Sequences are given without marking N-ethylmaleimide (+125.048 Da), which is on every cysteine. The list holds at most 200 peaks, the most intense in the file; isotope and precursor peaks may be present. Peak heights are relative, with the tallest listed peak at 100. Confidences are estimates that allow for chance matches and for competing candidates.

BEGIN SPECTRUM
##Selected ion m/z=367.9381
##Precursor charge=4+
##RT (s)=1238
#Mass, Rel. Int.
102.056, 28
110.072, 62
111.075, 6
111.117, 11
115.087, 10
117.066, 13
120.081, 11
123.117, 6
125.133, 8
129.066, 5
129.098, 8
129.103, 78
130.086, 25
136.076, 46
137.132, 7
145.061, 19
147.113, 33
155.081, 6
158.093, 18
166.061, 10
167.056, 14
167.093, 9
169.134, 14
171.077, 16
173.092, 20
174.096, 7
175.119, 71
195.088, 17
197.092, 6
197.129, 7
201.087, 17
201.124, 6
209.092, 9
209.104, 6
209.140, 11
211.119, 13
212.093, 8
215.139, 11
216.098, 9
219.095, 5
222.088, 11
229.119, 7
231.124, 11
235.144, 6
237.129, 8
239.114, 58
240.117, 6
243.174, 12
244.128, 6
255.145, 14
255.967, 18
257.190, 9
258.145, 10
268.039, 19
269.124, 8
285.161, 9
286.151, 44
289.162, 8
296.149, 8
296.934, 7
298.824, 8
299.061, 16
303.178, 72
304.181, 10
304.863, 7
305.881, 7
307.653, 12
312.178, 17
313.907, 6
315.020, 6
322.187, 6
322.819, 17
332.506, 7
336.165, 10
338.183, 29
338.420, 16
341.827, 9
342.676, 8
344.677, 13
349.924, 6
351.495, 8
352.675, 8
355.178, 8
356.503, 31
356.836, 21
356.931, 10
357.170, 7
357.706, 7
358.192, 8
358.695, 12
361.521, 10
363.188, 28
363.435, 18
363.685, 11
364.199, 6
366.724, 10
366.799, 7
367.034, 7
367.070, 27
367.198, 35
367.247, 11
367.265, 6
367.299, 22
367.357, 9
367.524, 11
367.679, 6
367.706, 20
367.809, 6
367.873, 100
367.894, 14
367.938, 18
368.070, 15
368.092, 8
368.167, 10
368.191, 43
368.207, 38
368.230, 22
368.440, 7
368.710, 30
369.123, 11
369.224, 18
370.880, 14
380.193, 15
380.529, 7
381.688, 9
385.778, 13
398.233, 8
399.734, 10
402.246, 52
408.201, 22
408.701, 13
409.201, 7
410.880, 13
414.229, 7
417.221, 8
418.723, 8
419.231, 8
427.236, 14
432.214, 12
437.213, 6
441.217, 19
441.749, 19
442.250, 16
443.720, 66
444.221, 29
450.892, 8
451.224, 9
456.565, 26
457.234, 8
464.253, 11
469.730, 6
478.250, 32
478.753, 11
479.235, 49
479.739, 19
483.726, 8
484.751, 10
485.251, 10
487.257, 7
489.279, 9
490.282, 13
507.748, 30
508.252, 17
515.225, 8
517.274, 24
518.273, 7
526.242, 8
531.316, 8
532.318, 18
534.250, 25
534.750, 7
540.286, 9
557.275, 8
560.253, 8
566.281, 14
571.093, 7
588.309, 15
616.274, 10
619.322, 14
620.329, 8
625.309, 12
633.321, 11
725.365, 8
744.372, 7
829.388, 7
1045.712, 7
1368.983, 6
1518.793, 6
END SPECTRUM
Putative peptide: THVYDKHADVQR (0.99)
Mods: none | Precursor mass error: +1.0 ppm | Matched intensity: 31% | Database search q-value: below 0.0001 | Taxon: Drosophila melanogaster | Neutral mass: 1467.723 Da | Residues the ladder does not order: none
Assigned peaks:
m/z 303.178: y2
m/z 175.119: y1
m/z 110.072: H immonium
m/z 239.114: b2
m/z 402.246: y3
m/z 136.076: Y immonium
m/z 286.151: y2-17
m/z 356.503: b9^3
m/z 338.183: b3
m/z 363.188: y6^2
m/z 456.565: y11^3
m/z 534.250: b9^2
m/z 517.274: y4
m/z 356.836: b9^3 M+1
m/z 441.217: b7^2
m/z 367.938: parent^4
m/z 363.435: parent-18^4
m/z 158.093: y1-17
m/z 588.309: y5
m/z 427.236: y7^2
m/z 566.281: y9^2
m/z 410.880: y10^3
m/z 211.119: a2
m/z 432.214: b11^3
m/z 363.685: parent-18^4 M+1
m/z 304.181: y2 M+1
m/z 484.751: y8^2
m/z 616.274: b5
m/z 485.251: y8^2 M+1
m/z 285.161: y7^3
m/z 725.365: y6
m/z 418.723: y7-17^2
m/z 515.225: HVYD internal
m/z 557.275: y9-18^2
m/z 342.676: y11^4
m/z 518.273: y4 M+1
m/z 534.750: b9^2 M+1
m/z 744.372: b6
m/z 357.170: b9^3 M+2
m/z 240.117: b2 M+1
m/z 111.075: H immonium M+1

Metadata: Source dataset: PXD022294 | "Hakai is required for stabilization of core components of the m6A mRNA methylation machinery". Sample organism: Drosophila melanogaster. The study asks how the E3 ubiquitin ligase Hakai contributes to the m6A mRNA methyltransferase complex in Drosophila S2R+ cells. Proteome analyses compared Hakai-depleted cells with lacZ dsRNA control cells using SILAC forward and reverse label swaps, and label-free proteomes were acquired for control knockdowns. Protease used: trypsin. Spectra were acquired by HCD fragmentation; the instrument was Q Exactive Plus.